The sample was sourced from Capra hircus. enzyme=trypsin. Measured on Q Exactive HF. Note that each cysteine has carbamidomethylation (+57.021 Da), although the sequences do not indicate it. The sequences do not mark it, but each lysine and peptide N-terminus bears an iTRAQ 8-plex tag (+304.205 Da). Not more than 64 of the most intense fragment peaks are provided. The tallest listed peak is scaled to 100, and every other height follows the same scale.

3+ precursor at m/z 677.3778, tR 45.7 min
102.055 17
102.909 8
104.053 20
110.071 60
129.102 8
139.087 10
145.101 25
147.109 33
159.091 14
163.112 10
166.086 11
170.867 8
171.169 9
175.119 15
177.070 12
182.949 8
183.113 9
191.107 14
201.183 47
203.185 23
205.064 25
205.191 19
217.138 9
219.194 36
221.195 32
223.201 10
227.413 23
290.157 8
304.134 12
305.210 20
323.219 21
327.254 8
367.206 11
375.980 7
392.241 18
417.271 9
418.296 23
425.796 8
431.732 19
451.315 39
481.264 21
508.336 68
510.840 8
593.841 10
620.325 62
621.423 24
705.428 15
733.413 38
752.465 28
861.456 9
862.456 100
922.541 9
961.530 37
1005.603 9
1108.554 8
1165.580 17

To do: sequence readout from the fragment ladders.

A precursor at m/z 677.3778 with charge 3+ means a neutral mass of 2029.112 Da.

y series | from C-terminus | start H2O + H+ (19.018):
y1 451.315: +432.297 = K(+304.21)
y2 508.336: +57.021 = G
y3 621.423: +113.087 = L/I
y4 752.465: +131.042 = M
Mass difference, last y ion to MH+: 1277.65 = an unread stretch

b ladder, read from the N-terminal end, beginning with a proton (1.007):
b1 392.241: +391.234 = S with the terminal +304.21
b 620.325: +228.084 = possibly M + P, or N + N (order not shown)
b 733.413: +113.088 = L/I
b 862.456: +129.043 = E
b 961.530: +99.074 = V
b 1108.554: +147.024 = M(+15.99)
b 1165.580: +57.026 = G

From b 1165.580, y 752.465 and the neutral mass: 113.08 = L/I

From these steps alone: S<gap 228.084>LEVM(+15.99)GLMLGK. L is written for L/I.

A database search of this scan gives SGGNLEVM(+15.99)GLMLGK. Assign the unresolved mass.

Gap 228.084 -> GGN (228.086)
Its calculated mass is 2029.116 Da, and the precursor gives 2029.112.

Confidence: firm
Peaks accounted for: 862.46 [b6], 508.34 [y2], 620.33 [b4], 451.32 [y1], 733.41 [b5], 961.53 [b7], 752.47 [y4], 621.42 [y3], 104.05 [Imm-M], 305.21 [tag ion], 392.24 [b1], 1165.58 [b9], 102.06 [Imm-E], 304.13 [int(VM(+15.99)G)], 1005.60 [y7-CH4SO], 1108.55 [b8]